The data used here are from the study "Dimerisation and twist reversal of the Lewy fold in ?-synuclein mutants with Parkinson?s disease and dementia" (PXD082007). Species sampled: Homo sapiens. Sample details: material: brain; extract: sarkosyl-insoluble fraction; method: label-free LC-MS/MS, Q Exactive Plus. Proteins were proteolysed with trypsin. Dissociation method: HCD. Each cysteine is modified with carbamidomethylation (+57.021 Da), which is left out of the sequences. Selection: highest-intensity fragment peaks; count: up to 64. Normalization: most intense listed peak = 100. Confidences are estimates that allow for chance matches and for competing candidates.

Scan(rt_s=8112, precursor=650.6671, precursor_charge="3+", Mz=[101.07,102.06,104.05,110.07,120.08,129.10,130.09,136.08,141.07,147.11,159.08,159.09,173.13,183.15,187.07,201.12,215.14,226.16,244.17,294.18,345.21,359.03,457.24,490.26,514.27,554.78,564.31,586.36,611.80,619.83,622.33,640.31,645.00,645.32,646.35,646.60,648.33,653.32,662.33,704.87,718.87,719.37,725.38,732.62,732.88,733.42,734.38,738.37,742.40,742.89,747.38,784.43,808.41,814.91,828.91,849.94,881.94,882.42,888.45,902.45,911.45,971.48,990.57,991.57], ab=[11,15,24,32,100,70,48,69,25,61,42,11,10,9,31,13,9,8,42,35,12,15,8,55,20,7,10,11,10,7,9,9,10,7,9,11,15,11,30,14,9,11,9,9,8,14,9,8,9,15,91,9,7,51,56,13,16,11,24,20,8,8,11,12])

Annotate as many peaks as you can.
147.11 = y1, 294.18 = y2, 457.24 = y3, 514.27 = y4, 971.48 = y8, 490.26 = b7^2, 554.78 = b8^2, 611.80 = b9^2, 662.33 = b10^2, 718.87 = b11^2, 747.38 = b12^2, 828.91 = b13^2, 902.45 = b14^2, 129.10 = y1-H2O, 130.09 = y1-NH3, 888.45 = y14-H2O^2, 734.38 = b5-NH3, 653.32 = b10-H2O^2, 738.37 = b12-H2O^2, 645.00 = prec-NH3^3, 215.14 = internal TI, 101.07 = Q immonium, 102.06 = E immonium, 120.08 = F immonium, 136.08 = Y immonium, 719.37 = b11^2 isotope

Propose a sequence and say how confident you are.
RRYFQLDENTIGYFK [99%]

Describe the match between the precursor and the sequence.
The m/z should be 650.6671 in theory, so the error is 0.0 ppm.

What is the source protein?
Pleckstrin homology domain-containing family A member 1 (PLEKHA1, Q9HB21), residues 210 to 224.

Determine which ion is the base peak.
m/z: 120.08 | Ion: F immonium | Description: the immonium ion of phenylalanine